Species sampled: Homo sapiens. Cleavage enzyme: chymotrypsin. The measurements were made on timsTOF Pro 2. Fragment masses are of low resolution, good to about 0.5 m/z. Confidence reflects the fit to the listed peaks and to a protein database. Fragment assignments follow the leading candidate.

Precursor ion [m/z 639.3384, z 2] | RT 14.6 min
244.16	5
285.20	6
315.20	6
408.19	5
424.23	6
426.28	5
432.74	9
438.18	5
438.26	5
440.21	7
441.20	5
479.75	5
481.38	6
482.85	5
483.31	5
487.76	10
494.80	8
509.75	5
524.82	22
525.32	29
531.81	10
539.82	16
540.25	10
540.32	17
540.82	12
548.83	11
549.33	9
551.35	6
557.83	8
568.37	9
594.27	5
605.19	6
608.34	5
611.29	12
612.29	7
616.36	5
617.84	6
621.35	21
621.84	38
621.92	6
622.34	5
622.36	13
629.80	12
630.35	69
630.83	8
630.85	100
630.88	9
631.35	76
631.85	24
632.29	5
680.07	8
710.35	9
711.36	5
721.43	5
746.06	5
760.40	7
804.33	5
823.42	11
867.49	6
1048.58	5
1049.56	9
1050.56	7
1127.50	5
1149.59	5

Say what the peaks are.
y3-NH3 at 408.19, b4-NH3 at 438.26, y9^2 at 524.82, y4 at 540.32, b10^2 at 548.83, b5-NH3 at 551.35, b5 at 568.37, y5-NH3 at 594.27, y5 at 611.29, prec-H2O^2 at 630.35, y6 at 710.35, y6 iso1 at 711.36, b7-NH3 at 721.43, y7 at 823.42, y9 at 1048.58, y10 at 1149.59

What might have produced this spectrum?
QTPKIVADKDY
How sure: very strong, 99%
Runners-up: -

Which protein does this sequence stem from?
L-lactate dehydrogenase B chain (LDHB, P07195), residues 74 to 84.